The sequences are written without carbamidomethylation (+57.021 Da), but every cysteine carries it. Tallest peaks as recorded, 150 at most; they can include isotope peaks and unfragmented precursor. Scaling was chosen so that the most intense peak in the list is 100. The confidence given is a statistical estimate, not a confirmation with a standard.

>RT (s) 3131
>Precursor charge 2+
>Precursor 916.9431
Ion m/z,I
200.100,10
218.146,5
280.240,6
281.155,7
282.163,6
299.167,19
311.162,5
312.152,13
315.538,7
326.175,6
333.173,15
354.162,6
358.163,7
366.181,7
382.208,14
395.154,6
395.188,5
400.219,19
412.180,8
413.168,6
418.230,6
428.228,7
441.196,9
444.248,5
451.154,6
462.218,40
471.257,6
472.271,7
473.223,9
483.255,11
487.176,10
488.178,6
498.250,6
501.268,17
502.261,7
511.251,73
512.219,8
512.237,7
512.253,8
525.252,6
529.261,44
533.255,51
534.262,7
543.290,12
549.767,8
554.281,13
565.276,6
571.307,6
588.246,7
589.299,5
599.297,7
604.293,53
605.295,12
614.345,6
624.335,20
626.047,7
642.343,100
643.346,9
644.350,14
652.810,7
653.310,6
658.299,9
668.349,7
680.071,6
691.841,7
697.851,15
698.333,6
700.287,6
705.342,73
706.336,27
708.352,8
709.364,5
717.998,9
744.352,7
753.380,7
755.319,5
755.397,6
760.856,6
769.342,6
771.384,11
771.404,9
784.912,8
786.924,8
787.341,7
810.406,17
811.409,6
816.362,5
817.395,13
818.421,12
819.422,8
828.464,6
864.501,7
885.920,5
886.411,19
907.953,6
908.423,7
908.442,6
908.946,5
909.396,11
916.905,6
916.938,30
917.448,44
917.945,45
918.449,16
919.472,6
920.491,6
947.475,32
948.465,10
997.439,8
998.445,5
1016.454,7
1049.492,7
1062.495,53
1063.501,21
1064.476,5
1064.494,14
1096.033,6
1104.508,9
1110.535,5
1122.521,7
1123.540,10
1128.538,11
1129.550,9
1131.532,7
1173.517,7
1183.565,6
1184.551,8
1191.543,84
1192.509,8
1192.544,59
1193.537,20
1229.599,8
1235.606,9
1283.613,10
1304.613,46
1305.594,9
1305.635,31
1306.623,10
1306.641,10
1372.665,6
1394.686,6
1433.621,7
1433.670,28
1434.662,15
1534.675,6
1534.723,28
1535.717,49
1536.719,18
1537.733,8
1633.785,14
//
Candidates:
1. AQVTELEDELTAAEDAK, probability 0.99
Modifications: none | Molecular formula: C76H125N19O33 | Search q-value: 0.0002
Fragment assignments:
200.10 → b2
218.15 → y2
299.17 → b3
333.17 → y3
358.16 → int(LED)
382.21 → b4-H2O
400.22 → b4
462.22 → y4
473.22 → int(TELE)
501.27 → a5
511.25 → b5-H2O
512.24 → b5-NH3
512.25 → b5-H2O M+1
529.26 → b5
533.26 → y5
534.26 → y5 M+1
604.29 → y6
605.30 → y6 M+1
614.35 → a6
624.34 → b6-H2O
642.34 → b6
643.35 → b6 M+1
652.81 → y12²⁺
653.31 → y12²⁺ M+1
705.34 → y7
753.38 → b7-H2O
771.38 → b7
817.40 → y15²⁺
818.42 → y8
819.42 → y8 M+1
886.41 → b8
907.95 → p-H2O²⁺
908.42 → p-NH3²⁺
916.94 → p²⁺
947.48 → y9
997.44 → b9-H2O
998.45 → b9-H2O M+1
1062.50 → y10
1063.50 → y10 M+1
1110.54 → b10-H2O
1128.54 → b10
1129.55 → b10 M+1
1173.52 → y11-H2O
1191.54 → y11
1192.54 → y11 M+1
1193.54 → y11 M+2
1229.60 → b11
1283.61 → b12-NH3
1304.61 → y12
1433.67 → y13
1434.66 → y13 M+1
1534.72 → y14
1535.72 → y14 M+1
1536.72 → y14 M+2
1537.73 → y14 M+3
1633.79 → y15

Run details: Derived from Homo sapiens. Conditions of this sample: strain: FreeStyle 293-F; material: cells; treatment: glucagon (1-29); dose: 1 µM; time: 10 min. Digestion of the proteins employed trypsin.